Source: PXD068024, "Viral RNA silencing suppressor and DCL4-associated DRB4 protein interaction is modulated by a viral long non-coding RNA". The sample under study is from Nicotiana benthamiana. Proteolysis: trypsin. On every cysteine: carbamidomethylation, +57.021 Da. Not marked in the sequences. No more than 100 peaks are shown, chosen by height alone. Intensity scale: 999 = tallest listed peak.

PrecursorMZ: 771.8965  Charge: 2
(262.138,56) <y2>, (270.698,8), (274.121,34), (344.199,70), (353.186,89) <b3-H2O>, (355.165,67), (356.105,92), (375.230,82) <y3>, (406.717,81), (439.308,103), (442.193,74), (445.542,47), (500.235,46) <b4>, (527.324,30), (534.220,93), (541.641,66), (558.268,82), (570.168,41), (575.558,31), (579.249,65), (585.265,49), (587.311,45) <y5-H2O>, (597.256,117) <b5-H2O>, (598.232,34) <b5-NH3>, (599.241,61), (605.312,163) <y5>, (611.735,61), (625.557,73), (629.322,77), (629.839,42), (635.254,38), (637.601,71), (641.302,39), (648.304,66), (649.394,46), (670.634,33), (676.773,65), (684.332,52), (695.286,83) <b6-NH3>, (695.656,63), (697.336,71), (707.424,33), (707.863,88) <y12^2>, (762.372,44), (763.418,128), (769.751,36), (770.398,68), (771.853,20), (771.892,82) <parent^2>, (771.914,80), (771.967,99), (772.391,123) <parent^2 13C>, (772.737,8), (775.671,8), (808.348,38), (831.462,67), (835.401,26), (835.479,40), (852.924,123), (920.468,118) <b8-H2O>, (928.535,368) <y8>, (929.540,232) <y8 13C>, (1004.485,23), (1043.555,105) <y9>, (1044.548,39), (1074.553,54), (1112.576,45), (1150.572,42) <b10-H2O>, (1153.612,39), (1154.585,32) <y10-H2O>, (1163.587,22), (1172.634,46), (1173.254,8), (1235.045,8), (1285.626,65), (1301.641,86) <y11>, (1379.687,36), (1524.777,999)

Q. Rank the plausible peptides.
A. QLEEDPLLETLDK (confident, 99%)

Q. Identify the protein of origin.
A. 30S ribosomal protein S1, chloroplastic (LOC104214129, A0A1U7V6P7, Nicotiana sylvestris), residues 179 to 191; it is shared, with other genes numbering 3.

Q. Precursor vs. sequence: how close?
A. Calculation gives m/z 771.8985, hence an error of -2.6 ppm.

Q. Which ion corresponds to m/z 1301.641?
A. m/z 1301.641 = y11; the last 11 residues (EEDPLLETLDK), charge 1+.

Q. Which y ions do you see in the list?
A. y2, y3, y5, y8, y9, y11 and y12.